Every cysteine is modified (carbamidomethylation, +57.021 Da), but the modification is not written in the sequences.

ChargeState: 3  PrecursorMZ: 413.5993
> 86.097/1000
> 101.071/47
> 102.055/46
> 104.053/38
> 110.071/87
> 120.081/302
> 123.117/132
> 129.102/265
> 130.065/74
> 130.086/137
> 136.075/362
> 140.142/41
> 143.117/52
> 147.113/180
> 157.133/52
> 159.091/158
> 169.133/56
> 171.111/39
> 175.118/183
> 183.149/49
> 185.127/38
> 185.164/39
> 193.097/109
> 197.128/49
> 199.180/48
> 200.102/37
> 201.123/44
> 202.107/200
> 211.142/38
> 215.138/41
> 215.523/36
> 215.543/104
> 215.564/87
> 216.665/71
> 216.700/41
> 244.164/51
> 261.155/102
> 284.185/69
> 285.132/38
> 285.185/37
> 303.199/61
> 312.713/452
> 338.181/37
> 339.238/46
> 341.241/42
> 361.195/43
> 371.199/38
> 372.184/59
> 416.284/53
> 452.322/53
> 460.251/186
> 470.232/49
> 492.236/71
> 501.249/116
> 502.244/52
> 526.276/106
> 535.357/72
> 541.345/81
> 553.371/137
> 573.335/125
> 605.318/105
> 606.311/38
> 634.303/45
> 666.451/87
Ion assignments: 86.10 imm(L/I), 101.07 imm(Q), 129.10 y1-H2O, 130.09 y1-NH3, 147.11 y1, 261.16 y2, 339.24 b3, 372.18 y3-NH3, 452.32 b4, 460.25 y4, 535.36 b5-H2O, 553.37 b5, 573.34 y5, 666.45 b6
Peptide: KPIITILAQNK (almost certain)
Molecular formula: C57H103N15O15
Matched intensity: 37%
Residues whose order the peaks leave open: K1-I3, A8-Q9

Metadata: Protein digestion was performed with trypsin. Note that the data were acquired on Q Exactive HF-X with HCD fragmentation.